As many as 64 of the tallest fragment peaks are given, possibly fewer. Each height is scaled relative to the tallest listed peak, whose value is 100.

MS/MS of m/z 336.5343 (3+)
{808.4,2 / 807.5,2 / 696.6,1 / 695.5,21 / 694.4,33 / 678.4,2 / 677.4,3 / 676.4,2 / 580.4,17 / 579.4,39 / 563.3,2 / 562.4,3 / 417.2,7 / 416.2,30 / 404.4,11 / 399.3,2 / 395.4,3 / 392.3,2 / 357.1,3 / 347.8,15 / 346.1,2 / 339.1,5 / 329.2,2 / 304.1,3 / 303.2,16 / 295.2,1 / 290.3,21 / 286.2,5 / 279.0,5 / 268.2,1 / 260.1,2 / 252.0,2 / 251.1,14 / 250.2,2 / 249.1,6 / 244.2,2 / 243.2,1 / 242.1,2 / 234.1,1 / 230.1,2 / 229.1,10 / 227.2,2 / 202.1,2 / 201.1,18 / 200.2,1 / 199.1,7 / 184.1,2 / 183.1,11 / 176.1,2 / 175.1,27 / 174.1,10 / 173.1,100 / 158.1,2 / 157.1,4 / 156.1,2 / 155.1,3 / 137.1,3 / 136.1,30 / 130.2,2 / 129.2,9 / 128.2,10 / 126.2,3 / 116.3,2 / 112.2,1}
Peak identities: 175.1 y1, 303.2 y2, 416.2 y3, 579.4 y4, 290.3 y4^2, 694.4 y5, 347.8 y5^2, 404.4 y6^2, 201.1 b2, 157.1 y1-18, 183.1 b2-18, 173.1 a2, 136.1 Y immonium, 580.4 y4 M+1
Peptide: SLLDYLKR, firm
Precursor error: -0.1 ppm
Explained intensity: 67%
Cleavages seen: 6 of 7
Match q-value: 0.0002
Source protein: Small ribosomal subunit protein uS15 (rpsO, A9W8P9)
Protein positions: 65-72
Organism: Methylorubrum extorquens
Observed mass: 1006.581 Da
Order not fixed by the main ion series: S1-L2

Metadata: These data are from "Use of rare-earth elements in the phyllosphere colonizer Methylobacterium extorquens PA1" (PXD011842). Organism: Methylorubrum extorquens PA1. Experimental condition: strain: PA1; material: bacterial cells. The proteins were cleaved with trypsin. Fragmentation by HCD; spectra measured on Orbitrap Fusion. Fragment masses are of low resolution, good to about 0.5 m/z.